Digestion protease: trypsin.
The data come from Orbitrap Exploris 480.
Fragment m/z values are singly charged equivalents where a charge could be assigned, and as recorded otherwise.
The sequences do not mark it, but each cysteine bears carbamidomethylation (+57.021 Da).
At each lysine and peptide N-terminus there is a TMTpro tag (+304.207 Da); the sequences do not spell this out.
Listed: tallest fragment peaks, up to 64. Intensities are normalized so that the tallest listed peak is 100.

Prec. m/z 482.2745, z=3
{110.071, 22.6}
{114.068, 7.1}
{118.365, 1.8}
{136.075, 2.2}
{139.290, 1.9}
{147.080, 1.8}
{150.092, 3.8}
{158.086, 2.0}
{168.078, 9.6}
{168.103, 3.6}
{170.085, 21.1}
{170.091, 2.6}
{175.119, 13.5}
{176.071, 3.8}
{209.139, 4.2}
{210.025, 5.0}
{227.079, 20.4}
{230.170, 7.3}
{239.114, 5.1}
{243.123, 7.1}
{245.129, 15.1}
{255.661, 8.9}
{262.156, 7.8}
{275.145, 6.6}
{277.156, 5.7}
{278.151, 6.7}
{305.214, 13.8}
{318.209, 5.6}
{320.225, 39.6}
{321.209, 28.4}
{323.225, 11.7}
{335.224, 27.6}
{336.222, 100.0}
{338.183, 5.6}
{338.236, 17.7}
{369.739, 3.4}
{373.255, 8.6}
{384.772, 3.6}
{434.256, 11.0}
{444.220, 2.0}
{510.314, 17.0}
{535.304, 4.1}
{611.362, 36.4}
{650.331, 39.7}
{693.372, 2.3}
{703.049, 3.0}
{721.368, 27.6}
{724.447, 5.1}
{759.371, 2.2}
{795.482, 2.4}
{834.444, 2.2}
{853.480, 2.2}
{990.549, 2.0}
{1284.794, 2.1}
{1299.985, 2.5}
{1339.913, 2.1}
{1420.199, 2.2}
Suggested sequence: ETDAITHVVR, 0.99
Calculated monoisotopic mass: 1443.8006 Da
Mass error: +0.7 ppm
Explained intensity: 35%
Backbone bonds with an ion: 8 of 9
Precursor neutral mass: 1443.802 Da
Order taken from the database: none
Matched peaks:
175.119,y1 +R
373.255,y3 +VV
510.314,y4 +H
255.661,y4^2
611.362,y5 +T
724.447,y6 +I
795.482,y7 +A
434.256,b1 +E
535.304,b2 +T
650.331,b3 +D
721.368,b4 +A
834.444,b5 +I
693.372,a4
338.183,int(THV)
110.071,imm. H
305.214,cleaved tag